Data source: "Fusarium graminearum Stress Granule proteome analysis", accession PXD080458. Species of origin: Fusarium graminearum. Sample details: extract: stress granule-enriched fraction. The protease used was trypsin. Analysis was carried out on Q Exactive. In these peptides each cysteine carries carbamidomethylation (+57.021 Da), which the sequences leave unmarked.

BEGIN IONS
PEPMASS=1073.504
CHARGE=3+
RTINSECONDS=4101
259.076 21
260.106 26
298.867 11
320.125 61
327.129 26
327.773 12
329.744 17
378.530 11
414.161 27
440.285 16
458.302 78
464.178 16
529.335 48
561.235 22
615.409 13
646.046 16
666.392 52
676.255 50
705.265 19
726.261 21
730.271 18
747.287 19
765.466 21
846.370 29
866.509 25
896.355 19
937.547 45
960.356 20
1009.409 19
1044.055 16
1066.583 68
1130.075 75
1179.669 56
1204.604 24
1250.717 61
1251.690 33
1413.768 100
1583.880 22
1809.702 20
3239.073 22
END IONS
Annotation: MQ internal (260.106); b3 (320.125); PDN internal (327.129); PDNS internal (414.161); y4-H2O (440.285); y4 (458.302); DNSF internal (464.178); y5 (529.335); y6 (666.392); PDNSFD internal (676.255); b6 (726.261); y7 (765.466); y8 (866.509); y9 (937.547); b8 (960.356); y10 (1066.583); y21(2+) (1130.075); y11 (1179.669); y12 (1250.717); y13 (1413.768); y15 (1583.880)
Top candidate: GDFMQM(+15.99)SFPDNSFDAVYAIEATVHAPTLK (favoured); else GDFM(+15.99)QMSFPDNSFDAVYAIEATVHAPTLK (outside chance)
Protein: Sterol 24-C-methyltransferase ERG6A (FG02783.1, I1RGC4); Residues: 187-215; Taxon: Gibberella zeae; Precursor neutral mass: 3217.490 Da